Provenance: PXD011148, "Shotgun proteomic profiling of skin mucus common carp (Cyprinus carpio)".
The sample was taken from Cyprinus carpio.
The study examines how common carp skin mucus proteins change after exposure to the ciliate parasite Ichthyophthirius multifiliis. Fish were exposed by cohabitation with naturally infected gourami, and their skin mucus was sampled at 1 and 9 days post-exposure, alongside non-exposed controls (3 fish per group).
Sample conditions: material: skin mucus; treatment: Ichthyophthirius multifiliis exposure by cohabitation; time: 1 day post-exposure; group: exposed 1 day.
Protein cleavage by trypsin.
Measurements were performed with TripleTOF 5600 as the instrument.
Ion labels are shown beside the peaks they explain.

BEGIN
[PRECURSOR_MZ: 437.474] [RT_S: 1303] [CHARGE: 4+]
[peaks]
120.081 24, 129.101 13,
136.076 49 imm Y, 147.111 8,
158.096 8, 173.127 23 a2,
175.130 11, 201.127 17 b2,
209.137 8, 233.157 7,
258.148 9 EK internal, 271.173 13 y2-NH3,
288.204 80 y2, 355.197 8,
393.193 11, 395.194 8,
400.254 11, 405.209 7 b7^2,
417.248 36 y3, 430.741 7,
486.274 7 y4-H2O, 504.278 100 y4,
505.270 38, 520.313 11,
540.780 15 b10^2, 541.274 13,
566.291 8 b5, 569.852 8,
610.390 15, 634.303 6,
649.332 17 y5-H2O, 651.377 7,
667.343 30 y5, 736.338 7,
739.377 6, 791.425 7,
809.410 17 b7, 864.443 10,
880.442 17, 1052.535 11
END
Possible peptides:
1) SLVHEKDEAAYSEIR (confident, 99%)
Mods: none; Formula: C75H119N21O27; Calculated mass: 1745.8584 Da; Explained intensity: 61%